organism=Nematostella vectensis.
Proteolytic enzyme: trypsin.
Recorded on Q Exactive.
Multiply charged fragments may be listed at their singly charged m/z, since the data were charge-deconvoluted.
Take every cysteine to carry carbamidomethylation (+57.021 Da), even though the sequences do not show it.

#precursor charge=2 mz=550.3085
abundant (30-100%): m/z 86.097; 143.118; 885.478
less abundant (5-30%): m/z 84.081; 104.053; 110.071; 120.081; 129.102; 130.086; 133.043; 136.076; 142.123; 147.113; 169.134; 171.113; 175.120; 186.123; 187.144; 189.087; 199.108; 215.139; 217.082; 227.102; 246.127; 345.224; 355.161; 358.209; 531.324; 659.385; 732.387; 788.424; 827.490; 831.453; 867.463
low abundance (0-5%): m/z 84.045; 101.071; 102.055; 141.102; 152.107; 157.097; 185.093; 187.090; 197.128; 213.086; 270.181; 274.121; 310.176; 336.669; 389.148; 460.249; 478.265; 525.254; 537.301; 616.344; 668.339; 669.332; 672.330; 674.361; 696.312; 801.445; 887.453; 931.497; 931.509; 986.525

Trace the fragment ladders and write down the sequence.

Precursor record: m/z 550.3085 | charge 2+ | neutral mass 1098.602 Da.

Start at 19.018 (water plus a proton) and follow the y series from the C-terminus:
y1 175.120: +156.102 = R
y3 345.224: +170.104 = maybe A + V, or G + L/I; order not shown
y5 531.324: +186.100 = maybe S + V; order not shown
y6 659.385: +128.061 = Q
y7 788.424: +129.039 = E
y8 885.478: +97.054 = P
y9 986.525: +101.047 = T
The whole peptide (MH+) lies 113.08 above the last y ion, matching L/I

Reading, N- to C-terminus: LTPEQ<186.100><170.104>R (unresolved stretches are given as masses). I and L are not distinguished.

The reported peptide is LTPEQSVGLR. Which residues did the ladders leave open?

The gap of 186.100 is SV, calculated 186.100.
The gap of 170.104 is GL, calculated 170.106.
Total: 1098.603 Da calculated, 1098.602 Da from the precursor.

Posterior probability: 0.99
Peak annotations: Imm-E-H2O (84.045); Imm-L/I (86.097); Imm-Q (101.071); Imm-E (102.055); internal VG-CO (129.102); internal GL-CO (143.118); internal VG (157.097); internal GL (171.113); y1+ (175.120); a2+ (187.144); b2-H2O+ (197.128); internal TP (199.108); b2+ (215.139); internal PE (227.102); internal VGL (270.181); y3+ (345.224); internal PEQ (355.161); y5+ (531.324); y6+ (659.385); y7+ (788.424); y8-H2O+ (867.463); y8+ (885.478); y9+ (986.525)